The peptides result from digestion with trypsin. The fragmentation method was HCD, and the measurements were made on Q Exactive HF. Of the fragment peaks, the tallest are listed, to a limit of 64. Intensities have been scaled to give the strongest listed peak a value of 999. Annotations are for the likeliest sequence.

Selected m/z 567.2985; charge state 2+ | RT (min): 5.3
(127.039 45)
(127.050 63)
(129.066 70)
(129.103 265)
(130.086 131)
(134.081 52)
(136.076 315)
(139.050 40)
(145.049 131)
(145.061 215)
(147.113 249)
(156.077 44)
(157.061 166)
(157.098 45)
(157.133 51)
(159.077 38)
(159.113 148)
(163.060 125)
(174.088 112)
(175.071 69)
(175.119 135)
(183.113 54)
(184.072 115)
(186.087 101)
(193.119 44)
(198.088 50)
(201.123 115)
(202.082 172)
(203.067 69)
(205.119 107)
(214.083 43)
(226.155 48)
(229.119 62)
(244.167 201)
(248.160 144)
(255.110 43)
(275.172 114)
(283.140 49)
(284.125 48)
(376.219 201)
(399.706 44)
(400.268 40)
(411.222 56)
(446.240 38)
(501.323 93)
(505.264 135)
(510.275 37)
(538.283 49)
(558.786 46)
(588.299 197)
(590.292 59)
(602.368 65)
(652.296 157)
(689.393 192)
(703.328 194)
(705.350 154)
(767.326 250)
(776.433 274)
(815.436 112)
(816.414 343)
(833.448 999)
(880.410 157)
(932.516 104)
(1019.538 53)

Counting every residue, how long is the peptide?
Residue count: 11.

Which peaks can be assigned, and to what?
mz,ion
147.11,y1 +K
244.17,y2 +P
400.27,y3 +R
501.32,y4 +T
602.37,y5 +T
689.39,y6 +S
776.43,y7 +S
833.45,y8 +G
932.52,y9 +V
1019.54,y10 +S
510.28,y10++
202.08,b2 +NS
129.10,y1-H2O
130.09,y1-NH3
226.16,y2-H2O
815.44,y8-H2O
816.41,y8-NH3
184.07,b2-H2O
283.14,b3-H2O
284.13,b3-NH3
174.09,a2
558.79,parent-NH3++
127.05,int(GS-H2O)
145.06,int(GS)
157.06,int(SS-H2O)
157.10,int(VG)
175.07,int(SS)
446.24,int(STTR)

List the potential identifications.
NSVGSSTTRPK
Confidence: almost certain
Alternatives: none close

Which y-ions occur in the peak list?
y1, y2, y3, y4, y5, y6, y7, y8, y9 and y10.

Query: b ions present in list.
b2.

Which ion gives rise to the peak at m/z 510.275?
You are looking at y10++ at m/z 510.275, which corresponds to the last 10 residues (SVGSSTTRPK), charge 2+.

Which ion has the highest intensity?
m/z 833.448 represents y8, namely the last 8 residues (GSSTTRPK), charge 1+.